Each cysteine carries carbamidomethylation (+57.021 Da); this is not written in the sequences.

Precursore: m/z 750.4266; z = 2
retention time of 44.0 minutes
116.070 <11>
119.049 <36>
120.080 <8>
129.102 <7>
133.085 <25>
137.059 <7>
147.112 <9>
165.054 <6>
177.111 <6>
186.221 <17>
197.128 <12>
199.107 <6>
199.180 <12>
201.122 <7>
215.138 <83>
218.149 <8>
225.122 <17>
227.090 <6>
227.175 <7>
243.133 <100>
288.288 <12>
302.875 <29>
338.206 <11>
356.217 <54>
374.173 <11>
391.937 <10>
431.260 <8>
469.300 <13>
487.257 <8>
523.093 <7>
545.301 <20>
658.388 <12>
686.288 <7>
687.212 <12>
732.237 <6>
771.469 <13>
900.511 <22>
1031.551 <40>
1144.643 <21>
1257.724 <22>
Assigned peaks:
147.112 → y1+
218.149 → y2+
431.260 → y4+
545.301 → y5+
658.388 → y6+
771.469 → y7+
900.511 → y8+
1031.551 → y9+
1144.643 → y10+
1257.724 → y11+
243.133 → b2+
356.217 → b3+
469.300 → b4+
129.102 → y1-H2O+
201.122 → y2-NH3+
225.122 → b2-H2O+
338.206 → b3-H2O+
116.070 → a1+
215.138 → a2+
199.180 → int(LI-CO)
227.175 → int(LI)
374.173 → int(IME)
487.257 → int(LIME)
Best match: [+42.0106]-TVLIMELINNVAK (confidence 80%); or something unlisted (confidence 20%)
Observed mass: 1498.839 Da

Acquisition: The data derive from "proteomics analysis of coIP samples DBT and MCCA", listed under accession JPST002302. Taxon: Mus musculus. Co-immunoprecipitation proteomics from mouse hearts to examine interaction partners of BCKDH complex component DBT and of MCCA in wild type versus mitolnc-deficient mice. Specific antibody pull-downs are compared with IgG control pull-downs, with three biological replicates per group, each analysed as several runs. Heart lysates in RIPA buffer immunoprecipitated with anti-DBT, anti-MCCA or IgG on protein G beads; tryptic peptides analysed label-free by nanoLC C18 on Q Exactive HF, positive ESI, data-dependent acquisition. The sample: genotype: wild type; treatment: anti-DBT antibody pull-down. Protein digestion was performed with trypsin. The fragmentation method was HCD.